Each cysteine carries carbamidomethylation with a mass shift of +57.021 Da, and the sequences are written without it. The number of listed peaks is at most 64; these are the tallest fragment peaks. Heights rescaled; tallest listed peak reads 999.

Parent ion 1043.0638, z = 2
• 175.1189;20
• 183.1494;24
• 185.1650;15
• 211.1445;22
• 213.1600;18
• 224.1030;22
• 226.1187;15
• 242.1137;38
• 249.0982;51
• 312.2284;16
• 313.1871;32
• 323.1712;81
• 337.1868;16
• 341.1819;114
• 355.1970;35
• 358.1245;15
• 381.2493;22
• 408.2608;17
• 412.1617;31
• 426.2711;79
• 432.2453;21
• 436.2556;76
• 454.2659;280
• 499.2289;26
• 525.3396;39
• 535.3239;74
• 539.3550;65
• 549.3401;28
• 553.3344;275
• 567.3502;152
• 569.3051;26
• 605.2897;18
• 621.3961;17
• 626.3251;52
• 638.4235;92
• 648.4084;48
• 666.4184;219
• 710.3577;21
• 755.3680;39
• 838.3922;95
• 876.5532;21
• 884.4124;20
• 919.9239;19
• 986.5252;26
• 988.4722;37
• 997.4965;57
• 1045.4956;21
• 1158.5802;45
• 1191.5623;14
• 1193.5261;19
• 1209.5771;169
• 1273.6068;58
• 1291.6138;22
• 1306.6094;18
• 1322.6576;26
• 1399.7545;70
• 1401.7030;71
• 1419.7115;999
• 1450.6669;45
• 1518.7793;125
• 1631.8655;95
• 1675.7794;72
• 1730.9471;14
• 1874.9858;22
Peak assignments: y4+ at 432.2453 | y5+ +H at 569.3051 | y6+ +G at 626.3251 | y7+ +E at 755.3680 | y8+ +E at 884.4124 | y9+ +I at 997.4965 | y11+ +PD at 1209.5771 | y11++ at 605.2897 | y12+ +L at 1322.6576 | y13+ +P at 1419.7115 | y13++ at 710.3577 | y14+ +V at 1518.7793 | y15+ +L at 1631.8655 | y16+ +V at 1730.9471 | y18+ +GS at 1874.9858 | y19++ +P at 986.5252 | b2+ +IP at 211.1445 | b4+ +GS at 355.1970 | b5+ +V at 454.2659 | b6+ +L at 567.3502 | b7+ +V at 666.4184 | b9+ +PL at 876.5532 | y11-H2O+ at 1191.5623 | y13-H2O+ at 1401.7030 | b4-H2O+ at 337.1868 | b5-H2O+ at 436.2556 | b6-H2O+ at 549.3401 | b7-H2O+ at 648.4084 | a2+ at 183.1494 | a5+ at 426.2711 | a6+ at 539.3550 | a7+ at 638.4235 | int(VL-CO) at 185.1650 | int(VL) at 213.1600 | int(PGS-H2O) at 224.1030 | int(PGS) at 242.1137 | int(VLV) at 312.2284 | int(PGSV) at 341.1819 | int(PGSVLV) at 553.3344
Suggested sequence: IPGSVLVPLPDIEEGHGIDK 0.99
PTMs: none; Elemental formula: C94H153N23O30; Mass error: -1.1 ppm; Backbone bonds with an ion: 14 of 19; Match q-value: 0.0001; Protein match: Probable adenylyltransferase/sulfurtransferase MoeZ (moeB, P74344); Species: Synechocystis sp.; Observed mass: 2084.113 Da; Stretches of unproven order: G3-S4, P10-D11, G17-K20

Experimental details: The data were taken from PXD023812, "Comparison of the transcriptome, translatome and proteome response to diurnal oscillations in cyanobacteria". The sample was sourced from Synechocystis sp. PCC 6803 substr. GT-I. Sample conditions: strain: PCC 6803 substrain GT-I; material: cells; medium: BG-11; setting: turbidostat photobioreactor, artificial day-night light regime, 7% CO2. Protease for the digest: trypsin. Instrument = Q Exactive HF; fragmentation = HCD.